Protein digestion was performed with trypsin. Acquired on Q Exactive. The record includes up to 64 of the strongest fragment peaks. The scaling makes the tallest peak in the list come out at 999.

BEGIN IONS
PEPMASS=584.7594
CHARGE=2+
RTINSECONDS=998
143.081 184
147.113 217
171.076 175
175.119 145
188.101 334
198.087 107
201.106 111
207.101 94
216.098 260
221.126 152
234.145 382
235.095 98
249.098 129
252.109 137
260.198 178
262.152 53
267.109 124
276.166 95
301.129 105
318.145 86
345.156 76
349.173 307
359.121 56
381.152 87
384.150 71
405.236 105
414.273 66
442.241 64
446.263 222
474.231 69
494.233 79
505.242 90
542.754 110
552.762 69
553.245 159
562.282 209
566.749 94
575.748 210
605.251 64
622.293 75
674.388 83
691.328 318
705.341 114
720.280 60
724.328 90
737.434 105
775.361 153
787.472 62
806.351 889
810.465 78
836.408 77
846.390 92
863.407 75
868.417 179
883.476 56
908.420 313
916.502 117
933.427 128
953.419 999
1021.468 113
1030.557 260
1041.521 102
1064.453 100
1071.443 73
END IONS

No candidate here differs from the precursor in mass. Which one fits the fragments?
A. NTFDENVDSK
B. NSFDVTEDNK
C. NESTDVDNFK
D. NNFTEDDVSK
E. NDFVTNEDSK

A: NTFDENVDSK.

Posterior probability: 99%
Marked peaks:
147.113 y1
188.101 a2
198.087 b2-H2O
216.098 b2
234.145 y2
345.156 b3-H2O
349.173 y3
359.121 DEN internal
562.282 y5
575.748 p-H2O^2
691.328 y6
806.351 y7
953.419 y8
Further peaks fit a co-eluting peptide: HNEIQTANIK/2 at m/z 584.31, with b2 252.109, y2 260.198, b3 381.152, b4 494.233, b5 622.293, y6 674.388, y7 787.472, b8 908.420, y9 1030.557